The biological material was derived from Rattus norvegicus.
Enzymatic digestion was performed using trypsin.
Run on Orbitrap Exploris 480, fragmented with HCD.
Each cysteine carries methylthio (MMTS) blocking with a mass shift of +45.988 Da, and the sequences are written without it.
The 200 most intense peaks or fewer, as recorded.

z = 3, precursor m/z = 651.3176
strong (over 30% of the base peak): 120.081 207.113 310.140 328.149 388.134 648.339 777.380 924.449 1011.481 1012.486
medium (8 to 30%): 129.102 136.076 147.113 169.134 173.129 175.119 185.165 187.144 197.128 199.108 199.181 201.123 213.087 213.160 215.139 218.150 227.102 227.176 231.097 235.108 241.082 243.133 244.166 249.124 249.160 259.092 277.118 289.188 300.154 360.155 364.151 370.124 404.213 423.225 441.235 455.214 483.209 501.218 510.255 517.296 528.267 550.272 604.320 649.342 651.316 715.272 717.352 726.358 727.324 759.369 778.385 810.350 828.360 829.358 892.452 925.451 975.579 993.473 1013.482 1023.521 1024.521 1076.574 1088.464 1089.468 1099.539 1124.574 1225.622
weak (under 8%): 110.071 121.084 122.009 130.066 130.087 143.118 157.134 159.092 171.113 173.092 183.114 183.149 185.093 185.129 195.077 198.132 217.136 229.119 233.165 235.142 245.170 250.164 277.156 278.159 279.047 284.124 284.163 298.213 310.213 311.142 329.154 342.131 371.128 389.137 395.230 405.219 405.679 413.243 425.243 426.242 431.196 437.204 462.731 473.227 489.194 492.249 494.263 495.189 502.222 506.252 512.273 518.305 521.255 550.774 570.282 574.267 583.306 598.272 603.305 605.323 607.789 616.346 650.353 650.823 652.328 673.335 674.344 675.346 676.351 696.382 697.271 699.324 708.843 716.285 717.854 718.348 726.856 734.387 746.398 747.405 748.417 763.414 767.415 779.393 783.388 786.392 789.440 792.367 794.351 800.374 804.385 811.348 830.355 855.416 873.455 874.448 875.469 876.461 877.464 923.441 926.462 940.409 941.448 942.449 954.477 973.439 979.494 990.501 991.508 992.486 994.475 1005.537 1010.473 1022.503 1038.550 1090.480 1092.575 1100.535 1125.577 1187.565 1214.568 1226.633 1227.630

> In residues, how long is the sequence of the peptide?
The peptide has 17 residues.

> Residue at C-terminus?
K, that is, lysine.

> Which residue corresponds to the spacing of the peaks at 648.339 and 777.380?
Peak-to-peak difference 129.041; matches glutamate (E), residue mass 129.043.

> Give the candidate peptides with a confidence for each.
EEEIPETISFEMLDAAK
P(correct): 99%

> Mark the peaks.
120.081	F immonium
121.084	F immonium 13C
129.102	y1-H2O
130.087	y1-NH3
147.113	y1
187.144	internal TI-CO
197.128	internal TI-H2O
198.132	internal TI-H2O 13C
199.108	internal PE-CO
201.123	y2-NH3
207.113	internal SF-CO
215.139	internal TI
218.150	y2
227.102	internal PE
229.119	internal LD
231.097	a2
235.108	internal SF
241.082	b2-H2O
243.133	internal EI
249.124	internal FE-CO
259.092	b2
277.118	internal FE
289.188	y3
300.154	internal LDA
310.140	internal PET-H2O
311.142	internal PET-H2O 13C
328.149	internal PET
329.154	internal PET 13C
364.151	internal SFE
370.124	b3-H2O
371.128	b3-H2O 13C
388.134	b3
389.137	b3 13C
404.213	y4
405.219	y4 13C
431.196	internal MLDA
441.235	internal IPET
462.731	y8++
473.227	a4
483.209	b4-H2O
495.189	internal SFEM
501.218	b4
502.222	b4 13C
517.296	y5
518.305	y5 13C
528.267	internal PETIS
598.272	b5
648.339	y6
649.342	y6 13C
651.316	prec+++
717.352	y13-H2O++
717.854	y13-H2O++ 13C
726.358	y13++
726.856	y13++ 13C
759.369	y7-H2O
777.380	y7
778.385	y7 13C
779.393	y7 13C2
810.350	b7-H2O
811.348	b7-H2O 13C
828.360	b7
829.358	b7 13C
830.355	b7 13C2
923.441	b8-H2O
924.449	y8
925.451	y8 13C
926.462	y8 13C2
941.448	b8
942.449	b8 13C
993.473	y9-H2O
994.475	y9-H2O 13C
1010.473	b9-H2O
1011.481	y9
1012.486	y9 13C
1013.482	y9 13C2
1124.574	y10
1125.577	y10 13C
1225.622	y11
1226.633	y11 13C
1227.630	y11 13C2